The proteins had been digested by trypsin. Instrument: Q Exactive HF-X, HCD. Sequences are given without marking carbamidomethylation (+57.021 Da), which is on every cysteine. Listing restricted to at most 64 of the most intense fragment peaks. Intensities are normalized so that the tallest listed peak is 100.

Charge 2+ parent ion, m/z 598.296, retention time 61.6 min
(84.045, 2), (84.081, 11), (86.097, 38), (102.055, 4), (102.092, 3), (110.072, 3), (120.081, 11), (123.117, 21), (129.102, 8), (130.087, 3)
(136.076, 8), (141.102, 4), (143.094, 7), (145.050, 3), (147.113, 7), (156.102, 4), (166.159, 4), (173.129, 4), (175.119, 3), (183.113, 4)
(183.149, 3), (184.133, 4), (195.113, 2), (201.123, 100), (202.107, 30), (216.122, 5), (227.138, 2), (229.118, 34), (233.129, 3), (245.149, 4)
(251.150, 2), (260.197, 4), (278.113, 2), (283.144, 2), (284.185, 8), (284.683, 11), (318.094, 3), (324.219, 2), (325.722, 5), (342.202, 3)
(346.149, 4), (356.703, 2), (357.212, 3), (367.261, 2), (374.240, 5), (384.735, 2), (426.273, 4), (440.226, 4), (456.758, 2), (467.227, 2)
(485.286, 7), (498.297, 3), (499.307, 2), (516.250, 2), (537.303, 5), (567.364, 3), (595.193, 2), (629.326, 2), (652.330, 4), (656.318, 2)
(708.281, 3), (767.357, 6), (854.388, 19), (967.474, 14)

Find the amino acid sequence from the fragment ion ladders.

The uncharged mass of the precursor at m/z 598.296 (2+) is 1194.577 Da.

Here is the y series, read from the C-terminus and starting from water plus a proton (19.018):
y1 147.113: +128.095 = K
y2 260.197: +113.084 = L/I
y3 374.240: +114.043 = N
y4 537.303: +163.063 = Y
y5 652.330: +115.027 = D
y6 767.357: +115.027 = D
y7 854.388: +87.031 = S
y8 967.474: +113.086 = L/I
Final y -> MH+: 228.11 = tentatively D + L/I, or E + V, or M + P, order unknown

b series read N-terminus first; origin at a proton (1.007):
b2 229.118: +228.111 = tentatively D + L/I, or E + V, or M + P, order unknown
b3 342.202: +113.084 = L/I

These steps get as far as {228.111}LSDDYNLK, leaving the gaps open. L is written for L/I.

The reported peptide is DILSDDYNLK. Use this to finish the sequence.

228.111 Da is DI, whose residues add up to 228.111.
The peptide's calculated mass is 1194.577 Da.

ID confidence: 99%
Peak labels: 84.081 immonium K-NH3 | 86.097 immonium L/I | 129.102 y1-H2O | 130.087 y1-NH3 | 136.076 immonium Y | 147.113 y1 | 201.123 a2 | 229.118 b2 | 260.197 y2 | 278.113 int. YN | 318.094 int. SDD | 342.202 b3 | 357.212 y3-NH3 | 374.240 y3 | 537.303 y4 | 652.330 y5 | 767.357 y6 | 854.388 y7 | 967.474 y8